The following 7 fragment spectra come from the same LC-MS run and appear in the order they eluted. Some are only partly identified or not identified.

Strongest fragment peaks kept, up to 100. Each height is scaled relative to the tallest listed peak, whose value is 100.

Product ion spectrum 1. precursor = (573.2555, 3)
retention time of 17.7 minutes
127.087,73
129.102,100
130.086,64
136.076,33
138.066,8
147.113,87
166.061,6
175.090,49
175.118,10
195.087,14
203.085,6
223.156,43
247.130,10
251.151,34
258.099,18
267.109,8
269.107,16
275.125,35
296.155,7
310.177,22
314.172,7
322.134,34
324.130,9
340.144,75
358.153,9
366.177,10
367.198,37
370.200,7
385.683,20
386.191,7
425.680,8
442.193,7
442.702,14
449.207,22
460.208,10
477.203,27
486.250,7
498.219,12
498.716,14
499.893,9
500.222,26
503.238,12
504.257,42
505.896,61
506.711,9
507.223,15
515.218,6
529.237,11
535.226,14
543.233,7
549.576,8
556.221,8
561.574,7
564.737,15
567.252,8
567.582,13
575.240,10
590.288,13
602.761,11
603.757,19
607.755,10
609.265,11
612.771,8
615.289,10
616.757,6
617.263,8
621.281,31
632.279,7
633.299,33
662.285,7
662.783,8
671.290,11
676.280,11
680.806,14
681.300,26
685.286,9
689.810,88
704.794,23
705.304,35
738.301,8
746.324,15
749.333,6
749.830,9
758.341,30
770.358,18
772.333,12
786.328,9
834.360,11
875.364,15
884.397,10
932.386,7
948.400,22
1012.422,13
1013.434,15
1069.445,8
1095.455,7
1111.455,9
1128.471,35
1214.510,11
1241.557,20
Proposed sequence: AMHHIDENHEHGYK
Probability: 99%
Fragment annotation:
y1 +K: 147.113
y2 +Y: 310.177
y3 +G: 367.198
y4 +H: 504.257
y5 +E: 633.299
y6 +H: 770.358
y6^2: 385.683
y7 +N: 884.397
y7^2: 442.702
y8^2 +E: 507.223
y9 +D: 1128.471
y9^2: 564.737
y10 +I: 1241.557
y10^2: 621.281
y11^2 +H: 689.810
y11^3: 460.208
y12^2 +H: 758.341
y12^3: 505.896
y13^3 +M: 549.576
b2 +AM: 203.085
b3 +H: 340.144
b4 +H: 477.203
b5 +I: 590.288
b7 +DE: 834.360
b8 +N: 948.400
b9^2 +H: 543.233
b10 +E: 1214.510
b10^2: 607.755
b11^2 +H: 676.280
b12^2 +G: 704.794
b13^2 +Y: 786.328
y1-H2O: 129.102
y1-NH3: 130.086
y4-H2O: 486.250
y5-H2O: 615.289
y8-H2O^2: 498.219
y8-NH3^2: 498.716
y9-NH3^2: 556.221
y10-NH3^2: 612.771
y11-H2O^2: 680.806
y11-NH3^2: 681.300
y12-H2O^2: 749.333
y12-NH3^2: 749.830
b3-H2O: 322.134
a2: 175.090
a4: 449.207
precursor-H2O^3: 567.252
precursor-NH3^3: 567.582
HG internal: 195.087
HI-CO internal: 223.156
HH-CO internal: 247.130
HI internal: 251.151
HE internal: 267.109
MH internal: 269.107
HH internal: 275.125
EHG internal: 324.130
HGY internal: 358.153
HID internal: 366.177
HHID internal: 503.238
immonium Y: 136.076

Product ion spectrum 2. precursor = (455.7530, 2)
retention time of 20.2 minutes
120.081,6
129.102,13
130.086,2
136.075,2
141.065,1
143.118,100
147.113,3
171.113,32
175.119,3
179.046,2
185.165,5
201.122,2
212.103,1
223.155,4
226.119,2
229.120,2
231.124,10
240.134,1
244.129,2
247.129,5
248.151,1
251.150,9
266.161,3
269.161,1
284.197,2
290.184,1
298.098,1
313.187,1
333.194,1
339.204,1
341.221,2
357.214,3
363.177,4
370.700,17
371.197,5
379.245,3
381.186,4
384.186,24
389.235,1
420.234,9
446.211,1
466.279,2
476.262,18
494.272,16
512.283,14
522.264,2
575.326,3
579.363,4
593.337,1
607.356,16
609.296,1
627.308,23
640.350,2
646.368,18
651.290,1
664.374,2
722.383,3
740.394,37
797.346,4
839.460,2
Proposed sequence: AVIDKHID
Probability: 99%
Fragment annotation:
y2 +ID: 247.129
y3 +H: 384.186
y4 +K: 512.283
y5 +D: 627.308
y6 +I: 740.394
y6^2: 370.700
y7 +V: 839.460
y7^2: 420.234
b2 +AV: 171.113
b3 +I: 284.197
b6 +DKH: 664.374
b7^2 +I: 389.235
y2-H2O: 229.120
y4-H2O: 494.272
y5-H2O: 609.296
y6-H2O: 722.383
b6-H2O: 646.368
a2: 143.118
HI-CO internal: 223.155
DK internal: 244.129
HI internal: 251.150
KH internal: 266.161
IDK internal: 357.214
KHI internal: 379.245
DKH internal: 381.186

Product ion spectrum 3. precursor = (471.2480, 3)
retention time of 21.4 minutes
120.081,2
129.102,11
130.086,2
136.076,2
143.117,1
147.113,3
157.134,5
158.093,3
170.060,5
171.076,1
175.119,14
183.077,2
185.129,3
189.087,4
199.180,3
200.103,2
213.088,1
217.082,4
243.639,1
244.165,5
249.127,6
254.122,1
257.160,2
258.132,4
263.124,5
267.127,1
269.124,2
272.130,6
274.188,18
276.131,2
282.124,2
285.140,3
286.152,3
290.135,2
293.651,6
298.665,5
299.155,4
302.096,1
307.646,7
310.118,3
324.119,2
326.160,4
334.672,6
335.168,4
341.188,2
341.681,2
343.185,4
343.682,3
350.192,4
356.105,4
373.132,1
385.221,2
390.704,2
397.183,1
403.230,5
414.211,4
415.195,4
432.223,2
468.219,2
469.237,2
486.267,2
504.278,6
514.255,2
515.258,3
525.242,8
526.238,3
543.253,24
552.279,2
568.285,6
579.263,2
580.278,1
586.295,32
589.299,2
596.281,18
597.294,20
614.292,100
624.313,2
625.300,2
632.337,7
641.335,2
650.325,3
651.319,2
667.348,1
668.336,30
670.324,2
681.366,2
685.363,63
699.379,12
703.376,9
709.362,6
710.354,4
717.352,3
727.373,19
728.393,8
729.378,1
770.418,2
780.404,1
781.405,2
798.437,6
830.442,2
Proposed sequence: none found

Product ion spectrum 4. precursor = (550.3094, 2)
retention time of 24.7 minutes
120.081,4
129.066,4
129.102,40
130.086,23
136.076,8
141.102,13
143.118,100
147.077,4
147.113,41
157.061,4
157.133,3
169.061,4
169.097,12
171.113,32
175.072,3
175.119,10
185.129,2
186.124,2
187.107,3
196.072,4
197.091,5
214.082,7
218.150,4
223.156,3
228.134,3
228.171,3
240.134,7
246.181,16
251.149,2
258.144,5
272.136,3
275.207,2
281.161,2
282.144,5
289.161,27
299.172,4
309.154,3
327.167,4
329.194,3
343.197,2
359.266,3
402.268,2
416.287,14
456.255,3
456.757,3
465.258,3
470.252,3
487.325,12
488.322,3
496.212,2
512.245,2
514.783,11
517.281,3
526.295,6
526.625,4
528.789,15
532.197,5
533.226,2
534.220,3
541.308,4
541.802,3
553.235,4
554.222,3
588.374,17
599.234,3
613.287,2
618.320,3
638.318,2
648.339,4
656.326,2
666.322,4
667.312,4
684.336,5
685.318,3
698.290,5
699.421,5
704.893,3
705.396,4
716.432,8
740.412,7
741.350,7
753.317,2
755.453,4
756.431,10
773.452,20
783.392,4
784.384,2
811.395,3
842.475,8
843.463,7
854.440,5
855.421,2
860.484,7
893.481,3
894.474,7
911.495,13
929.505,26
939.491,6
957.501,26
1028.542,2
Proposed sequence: AVSS[Dehydrated]GQTAGLVK
Probability: 50%
Other contenders: AVS[Dehydrated]SGQTAGLVK - 40%
Too few site-determining ions to place the modification firmly.
Fragment annotation, taking the likeliest candidate:
y1 +K: 147.113
y2 +V: 246.181
y3 +L: 359.266
y4 +G: 416.287
y5 +A: 487.325
y6 +T: 588.374
y7 +Q: 716.432
y8 +G: 773.452
y9 +S[Dehydrated]: 842.475
y10 +S: 929.505
y10^2: 465.258
b2 +AV: 171.113
b3 +S: 258.144
b4 +S[Dehydrated]: 327.167
b6 +GQ: 512.245
b7 +T: 613.287
b8 +A: 684.336
b9 +G: 741.350
b10 +L: 854.440
y1-H2O: 129.102
y1-NH3: 130.086
y2-H2O: 228.171
y8-NH3: 756.431
y10-H2O: 911.495
y10-H2O^2: 456.255
b3-H2O: 240.134
b4-H2O: 309.154
b8-H2O: 666.322
b8-NH3: 667.312
a2: 143.118
a4: 299.172
precursor-H2O^2: 541.308
precursor-NH3^2: 541.802
AG internal: 129.066
SS[Dehydrated] internal: 157.061
VS-H2O internal: 169.097
VS internal: 187.107
SS[Dehydrated]G-H2O internal: 196.072
SS[Dehydrated]G internal: 214.082
TAGL internal: 343.197
y10-H2O^2+i: 456.757

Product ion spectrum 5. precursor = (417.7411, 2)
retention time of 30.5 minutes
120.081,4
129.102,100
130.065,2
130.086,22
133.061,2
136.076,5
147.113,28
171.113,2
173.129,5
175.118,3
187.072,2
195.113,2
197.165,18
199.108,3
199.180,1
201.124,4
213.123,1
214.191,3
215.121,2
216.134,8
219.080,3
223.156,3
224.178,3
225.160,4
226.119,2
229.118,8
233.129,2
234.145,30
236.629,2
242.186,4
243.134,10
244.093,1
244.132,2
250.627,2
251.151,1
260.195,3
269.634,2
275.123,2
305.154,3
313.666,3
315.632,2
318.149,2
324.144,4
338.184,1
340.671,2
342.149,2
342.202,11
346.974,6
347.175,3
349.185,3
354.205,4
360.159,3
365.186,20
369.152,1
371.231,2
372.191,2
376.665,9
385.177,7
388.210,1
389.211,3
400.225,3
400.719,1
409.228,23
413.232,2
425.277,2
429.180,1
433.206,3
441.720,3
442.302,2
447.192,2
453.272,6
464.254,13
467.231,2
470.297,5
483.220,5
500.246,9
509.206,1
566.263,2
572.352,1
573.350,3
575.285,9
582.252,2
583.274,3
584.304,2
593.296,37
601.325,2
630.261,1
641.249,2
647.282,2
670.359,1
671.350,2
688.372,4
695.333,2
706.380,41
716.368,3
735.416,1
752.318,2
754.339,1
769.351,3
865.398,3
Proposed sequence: KIEVMSK
Probability: 99%
Fragment annotation:
y1 +K: 147.113
y2 +S: 234.145
y3 +M: 365.186
y4 +V: 464.254
y5 +E: 593.296
y6 +I: 706.380
b2 +KI: 242.186
b3 +E: 371.231
b4 +V: 470.297
b6 +MS: 688.372
y1-H2O: 129.102
y1-NH3: 130.086
y2-H2O: 216.134
y3-H2O: 347.175
y5-H2O: 575.285
b2-H2O: 224.178
b2-NH3: 225.160
b3-NH3: 354.205
b4-NH3: 453.272
b6-H2O: 670.359
b6-NH3: 671.350
a2: 214.191
a4: 442.302
precursor-NH3^2: 409.228
EV-CO internal: 201.124
MS internal: 219.080
EV internal: 229.118
IE internal: 243.134
VMS internal: 318.149
EVM-H2O internal: 342.149
IEV internal: 342.202
EVM internal: 360.159
EVMS internal: 447.192

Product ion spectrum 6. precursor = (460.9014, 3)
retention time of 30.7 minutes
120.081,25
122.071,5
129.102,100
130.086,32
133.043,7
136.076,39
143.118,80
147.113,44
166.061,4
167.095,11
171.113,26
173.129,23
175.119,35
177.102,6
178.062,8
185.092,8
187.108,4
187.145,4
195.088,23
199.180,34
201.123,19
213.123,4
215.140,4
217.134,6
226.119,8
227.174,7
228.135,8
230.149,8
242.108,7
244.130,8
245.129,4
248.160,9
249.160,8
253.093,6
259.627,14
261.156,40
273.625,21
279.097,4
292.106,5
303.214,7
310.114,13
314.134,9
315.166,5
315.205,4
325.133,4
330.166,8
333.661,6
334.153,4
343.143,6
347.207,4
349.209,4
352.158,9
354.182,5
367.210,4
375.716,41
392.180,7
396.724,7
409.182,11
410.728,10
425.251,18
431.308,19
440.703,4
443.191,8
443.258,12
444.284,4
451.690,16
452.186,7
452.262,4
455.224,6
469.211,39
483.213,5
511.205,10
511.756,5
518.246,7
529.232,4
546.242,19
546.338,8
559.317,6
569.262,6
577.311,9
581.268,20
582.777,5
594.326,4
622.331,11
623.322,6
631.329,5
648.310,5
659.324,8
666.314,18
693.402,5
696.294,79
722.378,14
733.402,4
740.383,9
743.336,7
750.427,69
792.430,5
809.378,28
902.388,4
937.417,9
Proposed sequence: GHDVHLYDIT[Dehydrated]TK
Probability: 55%
Other contenders: GHDVHLYDITT[Dehydrated]K - 10%
Too few site-determining ions to place the modification firmly.
Fragment annotation, taking the likeliest candidate:
y1 +K: 147.113
y2 +T: 248.160
y4 +IT[Dehydrated]: 444.284
y6 +YD: 722.378
b2 +GH: 195.088
b3 +D: 310.114
b4 +V: 409.182
b5 +H: 546.242
b5^2: 273.625
b6 +L: 659.324
b6^2: 330.166
b8 +YD: 937.417
b8^2: 469.211
y1-H2O: 129.102
y1-NH3: 130.086
y2-H2O: 230.149
b3-H2O: 292.106
a2: 167.095
a5: 518.246
a6: 631.329
precursor-NH3^3: 455.224
LYD internal: 392.180
immonium Y: 136.076

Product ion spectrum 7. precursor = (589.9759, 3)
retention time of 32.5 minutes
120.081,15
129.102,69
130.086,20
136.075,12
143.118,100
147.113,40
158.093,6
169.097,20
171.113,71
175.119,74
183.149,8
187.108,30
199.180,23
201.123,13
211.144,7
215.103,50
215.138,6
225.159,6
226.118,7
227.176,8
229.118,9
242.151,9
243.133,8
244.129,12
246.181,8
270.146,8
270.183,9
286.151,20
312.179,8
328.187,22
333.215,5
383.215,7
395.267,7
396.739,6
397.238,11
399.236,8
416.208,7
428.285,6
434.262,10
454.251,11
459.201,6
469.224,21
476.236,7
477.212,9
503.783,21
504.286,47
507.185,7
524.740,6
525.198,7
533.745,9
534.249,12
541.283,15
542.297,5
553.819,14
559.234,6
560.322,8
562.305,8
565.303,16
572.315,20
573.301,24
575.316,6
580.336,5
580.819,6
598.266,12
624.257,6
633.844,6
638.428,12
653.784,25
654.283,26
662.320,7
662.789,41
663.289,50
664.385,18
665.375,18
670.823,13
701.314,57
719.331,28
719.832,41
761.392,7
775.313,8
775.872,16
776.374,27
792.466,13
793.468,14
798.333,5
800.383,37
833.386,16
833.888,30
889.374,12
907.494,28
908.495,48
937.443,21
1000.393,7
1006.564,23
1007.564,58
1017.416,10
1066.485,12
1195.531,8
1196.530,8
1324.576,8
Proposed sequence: KLSVPIIQNSQ[Deamidated]C[Carbamidomethyl]SHR
Probability: 70%
Other contenders: KLSVPIIQN[Deamidated]SQC[Carbamidomethyl]SHR - 5%
Too few site-determining ions to place the modification firmly.
Fragment annotation, taking the likeliest candidate:
y1 +R: 175.119
y2 +H: 312.179
y4 +C[Carbamidomethyl]S: 559.234
y6 +SQ[Deamidated]: 775.313
y7 +N: 889.374
y8 +Q: 1017.416
y11^2 +PII: 670.823
b4: 428.285
b6 +PI: 638.428
y1-NH3: 158.093
y8-NH3: 1000.393
y11-NH3^2: 662.320
b2-NH3: 225.159

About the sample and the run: This sample is of Dicentrarchus labrax origin. Experimental condition: material: blood serum. The peptides result from digestion with trypsin. Instrument: Orbitrap Exploris 480.